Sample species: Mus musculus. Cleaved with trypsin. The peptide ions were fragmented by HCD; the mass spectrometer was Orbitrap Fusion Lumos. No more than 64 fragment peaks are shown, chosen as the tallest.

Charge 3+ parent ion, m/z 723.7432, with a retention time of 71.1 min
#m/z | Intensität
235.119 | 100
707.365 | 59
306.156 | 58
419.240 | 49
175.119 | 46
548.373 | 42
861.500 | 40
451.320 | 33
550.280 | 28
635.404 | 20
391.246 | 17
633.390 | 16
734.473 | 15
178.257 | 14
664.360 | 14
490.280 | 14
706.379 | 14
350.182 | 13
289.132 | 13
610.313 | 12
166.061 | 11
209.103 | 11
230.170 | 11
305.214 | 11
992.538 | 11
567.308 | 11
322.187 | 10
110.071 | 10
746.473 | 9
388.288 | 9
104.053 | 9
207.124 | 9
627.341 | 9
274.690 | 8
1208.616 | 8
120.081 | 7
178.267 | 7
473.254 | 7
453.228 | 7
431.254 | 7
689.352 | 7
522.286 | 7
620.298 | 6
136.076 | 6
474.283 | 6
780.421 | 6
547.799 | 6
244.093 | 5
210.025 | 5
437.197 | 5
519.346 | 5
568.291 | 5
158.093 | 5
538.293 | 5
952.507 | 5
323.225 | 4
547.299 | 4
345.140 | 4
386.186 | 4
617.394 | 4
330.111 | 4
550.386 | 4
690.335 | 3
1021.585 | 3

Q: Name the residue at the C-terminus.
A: Lysine (K)

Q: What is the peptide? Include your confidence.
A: (+304.21)-TLNLDMTDQVVSPK(+304.21), probability 99%

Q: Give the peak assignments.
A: 104.053 [imm. M]; 274.690 [y2 2+]; 305.214 [whole tag]; 345.140 [internal TDQ]; 451.320 [y1]; 519.346 [b2]; 548.373 [y2]; 617.394 [y3-H2O]; 633.390 [b3]; 635.404 [y3]; 734.473 [y4]; 746.473 [b4]; 861.500 [b5]; 992.538 [b6]; 1208.616 [b8]

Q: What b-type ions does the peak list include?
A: b2, b3, b4, b5, b6 and b8.